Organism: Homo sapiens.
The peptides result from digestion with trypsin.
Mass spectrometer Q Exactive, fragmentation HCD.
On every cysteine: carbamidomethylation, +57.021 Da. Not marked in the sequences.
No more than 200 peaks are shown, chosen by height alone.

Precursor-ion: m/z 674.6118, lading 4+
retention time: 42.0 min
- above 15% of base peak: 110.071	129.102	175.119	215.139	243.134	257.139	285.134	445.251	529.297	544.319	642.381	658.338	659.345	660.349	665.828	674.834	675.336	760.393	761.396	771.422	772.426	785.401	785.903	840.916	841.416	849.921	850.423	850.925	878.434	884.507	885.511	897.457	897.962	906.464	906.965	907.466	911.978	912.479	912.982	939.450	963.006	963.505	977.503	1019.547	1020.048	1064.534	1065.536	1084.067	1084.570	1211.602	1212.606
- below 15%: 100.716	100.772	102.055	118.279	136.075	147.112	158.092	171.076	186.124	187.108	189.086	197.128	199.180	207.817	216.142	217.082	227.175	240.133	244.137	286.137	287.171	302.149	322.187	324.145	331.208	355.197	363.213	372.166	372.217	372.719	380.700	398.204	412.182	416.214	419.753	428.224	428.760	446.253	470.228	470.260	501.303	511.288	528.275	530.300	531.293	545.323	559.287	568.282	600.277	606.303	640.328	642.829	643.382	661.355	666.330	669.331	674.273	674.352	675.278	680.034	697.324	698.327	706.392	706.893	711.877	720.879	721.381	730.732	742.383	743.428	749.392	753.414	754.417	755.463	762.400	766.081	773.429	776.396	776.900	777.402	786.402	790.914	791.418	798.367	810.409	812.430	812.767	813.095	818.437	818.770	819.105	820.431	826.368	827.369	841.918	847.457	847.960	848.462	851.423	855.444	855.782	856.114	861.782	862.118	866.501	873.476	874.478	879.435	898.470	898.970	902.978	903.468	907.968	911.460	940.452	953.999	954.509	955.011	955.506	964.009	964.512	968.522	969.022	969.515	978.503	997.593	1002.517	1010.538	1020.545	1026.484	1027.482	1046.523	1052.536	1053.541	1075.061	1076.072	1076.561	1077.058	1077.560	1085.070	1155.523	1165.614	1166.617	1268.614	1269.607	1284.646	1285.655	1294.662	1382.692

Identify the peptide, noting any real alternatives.
#1 LETGKEIIIEERPGQELTDVNGVR (prob. 99%)

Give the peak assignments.
906.464: y(16)++; 760.393: y(7)+; 906.965: y(16)++ M+1; 849.921: y(15)++; 850.423: y(15)++ M+1; 659.345: y(6)+; 771.422: b(7)+; 911.978: b(16)++; 544.319: y(5)+; 215.139: a(2)+; 912.479: b(16)++ M+1; 884.507: b(8)+; 445.251: y(4)+; 907.466: y(16)++ M+2; 243.134: b(2)+; 785.401: y(14)++; 963.006: y(17)++; 963.505: y(17)++ M+1; 761.396: y(7)+ M+1; 850.925: y(15)++ M+2; 785.903: y(14)++ M+1; 529.297: b(5)+; 912.982: b(16)++ M+2; 658.338: b(6)+; 1084.570: y(19)++ M+1; 772.426: b(7)+ M+1; 660.349: y(6)+ M+1; 885.511: b(8)+ M+1; 1084.067: y(19)++; 841.416: y(15)-H2O++ M+1; 175.119: y(1)+; 1019.547: y(18)++; 1020.048: y(18)++ M+1; 840.916: y(15)-H2O++; 897.457: y(16)-H2O++; 897.962: y(16)-H2O++ M+1; 964.009: y(17)++ M+2; 847.457: b(15)++; 873.476: y(8)+; 898.470: y(16)-H2O++ M+2; 545.323: y(5)+ M+1; 331.208: y(3)+; 416.214: ETGK internal; 102.055: imm(E); 818.770: y(22)+++ M+1; 847.960: b(15)++ M+1; 287.171: TGK internal; 969.022: b(17)++ M+1; 786.402: y(14)++ M+2; 640.328: b(6)-H2O+; 954.509: y(17)-H2O++ M+1; 1085.070: y(19)++ M+2; 753.414: b(7)-H2O+; 776.396: y(14)-H2O++; 1020.545: y(18)++ M+2; 1077.058: b(19)++ M+1; 841.918: y(15)-H2O++ M+2; 706.392: b(12)++; 907.968: y(16)++ M+3; 186.124: GK internal; 818.437: y(22)+++; 217.082: TD internal; 720.879: y(13)++; 955.011: y(17)-H2O++ M+2; 953.999: y(17)-H2O++; 446.253: y(4)+ M+1; 1284.646: y(12)+; 866.501: b(8)-H2O+; 530.300: b(5)+ M+1; 997.593: b(9)+; 968.522: b(17)++; 501.303: a(5)+; 819.105: y(22)+++ M+2; 199.180: II-CO internal; 1076.561: b(19)++; 902.978: b(16)-H2O++; 743.428: a(7)+; 428.224: y(4)-NH3+; 721.381: y(13)++ M+1; 874.478: y(8)+ M+1; 776.900: y(14)-H2O++ M+1; 898.970: y(16)-H2O++ M+3; 706.893: b(12)++ M+1; 777.402: y(14)-H2O++ M+2; 848.462: b(15)++ M+2; 412.182: PGQE internal; 1010.538: b(18)-NH3++; 1077.560: b(19)++ M+2; 1002.517: y(9)+; 1075.061: y(19)-H2O++; 642.829: y(12)++; 680.034: y(18)+++; 754.417: b(7)-H2O+ M+1; 158.092: y(1)-NH3+; 711.877: y(13)-H2O++; 1285.655: y(12)+ M+1; 955.506: y(17)-H2O++ M+3; 511.288: b(5)-H2O+; 964.512: y(17)++ M+3; 189.086: TD-CO internal; 762.400: y(7)+ M+2; 227.175: II internal; 851.423: y(15)++ M+3; 742.383: y(7)-H2O+; 528.275: IEER internal; 661.355: y(6)+ M+2; 244.137: b(2)+ M+1; 216.142: a(2)+ M+1; 380.700: y(7)++; 773.429: b(7)+ M+2
Another precursor seems to contribute: HFSVEGQLEFR, charge 2, m/z 674.83; its peaks: 285.134: b(2)+; 322.187: y(2)+; 372.166: b(3)+; 600.277: b(5)+; 749.392: y(6)+; 878.434: y(7)+; 977.503: y(8)+; 1027.482: b(9)+; 1064.534: y(9)+; 1211.602: y(10)+